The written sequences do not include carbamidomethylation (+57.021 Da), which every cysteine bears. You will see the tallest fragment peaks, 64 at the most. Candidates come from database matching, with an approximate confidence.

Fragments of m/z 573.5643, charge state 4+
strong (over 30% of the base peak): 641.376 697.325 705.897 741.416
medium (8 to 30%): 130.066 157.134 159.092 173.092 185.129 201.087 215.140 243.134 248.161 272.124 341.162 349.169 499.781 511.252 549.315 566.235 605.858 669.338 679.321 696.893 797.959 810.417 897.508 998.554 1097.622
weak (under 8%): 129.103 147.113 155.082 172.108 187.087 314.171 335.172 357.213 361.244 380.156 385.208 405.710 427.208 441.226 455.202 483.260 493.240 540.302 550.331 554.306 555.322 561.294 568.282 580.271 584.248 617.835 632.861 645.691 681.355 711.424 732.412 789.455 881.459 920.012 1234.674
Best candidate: LEGGPGWLAEAIVTWRGHLTK [confident, 99%]
Modified residues: none
Source protein: Decapping and exoribonuclease protein (DXO, O77932)
Protein positions: 117-137
Neutral mass: 2290.228 Da
Order not shown by the fragments: L1-E2, P5-G6, G17-H18
Labelled peaks: 147.113 = y1+, 248.161 = y2+, 361.244 = y3+, 555.322 = y5+, 711.424 = y6+, 897.508 = y7+, 998.554 = y8+, 499.781 = y8++, 1097.622 = y9+, 549.315 = y9++, 605.858 = y10++, 641.376 = y11++, 705.897 = y12++, 741.416 = y13++, 797.959 = y14++, 645.691 = y17+++, 243.134 = b2+, 511.252 = b6+, 697.325 = b7+, 810.417 = b8+, 881.459 = b9+, 129.103 = y1-H2O+, 632.861 = y11-NH3++, 696.893 = y12-H2O++, 732.412 = y13-H2O++, 493.240 = b6-H2O+, 679.321 = b7-H2O+, 215.140 = a2+, 483.260 = a6+, 669.338 = a7+, 155.082 = int. GP, 157.134 = int. LA-CO, 173.092 = int. AE-CO, 185.129 = int. LA, 201.087 = int. AE, 272.124 = int. AEA, 314.171 = int. LAE, 341.162 = int. PGW, 385.208 = int. LAEA, 159.092 = immonium W

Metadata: Source species: Homo sapiens. Proteins were cut into peptides with trypsin. Fragment ions were generated by HCD.